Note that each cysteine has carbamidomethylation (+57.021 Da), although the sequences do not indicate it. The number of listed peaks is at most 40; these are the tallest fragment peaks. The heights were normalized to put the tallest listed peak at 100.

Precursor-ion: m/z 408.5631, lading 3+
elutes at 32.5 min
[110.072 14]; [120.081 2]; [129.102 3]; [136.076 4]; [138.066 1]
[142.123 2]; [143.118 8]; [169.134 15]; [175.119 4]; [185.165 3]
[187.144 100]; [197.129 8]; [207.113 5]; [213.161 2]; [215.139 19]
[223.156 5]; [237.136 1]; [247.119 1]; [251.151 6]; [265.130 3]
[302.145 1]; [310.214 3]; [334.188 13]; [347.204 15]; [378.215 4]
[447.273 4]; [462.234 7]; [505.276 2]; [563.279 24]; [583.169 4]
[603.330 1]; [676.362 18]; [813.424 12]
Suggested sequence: TLPVHITDATR
Confidence in the match: 99%
Not ruled out: none in contention
Modifications: none | Formula: C53H90N16O17 | Explained intensity: 81% | Backbone bonds with an ion: 7 of 10 | Taxon: Homo sapiens
Fragment matches: [(187.14, "a2"), (563.28, "y5"), (215.14, "b2"), (676.36, "y6"), (347.20, "y3"), (110.07, "imm. H"), (334.19, "int PVH"), (813.42, "y7"), (197.13, "b2-H2O"), (462.23, "y4"), (251.15, "int HI"), (223.16, "int HI-CO"), (447.27, "int LPVH"), (175.12, "y1"), (310.21, "int LPV"), (505.28, "y9++"), (237.14, "int VH")]

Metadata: The sample was prepared from Homo sapiens. Precursors were fragmented using HCD.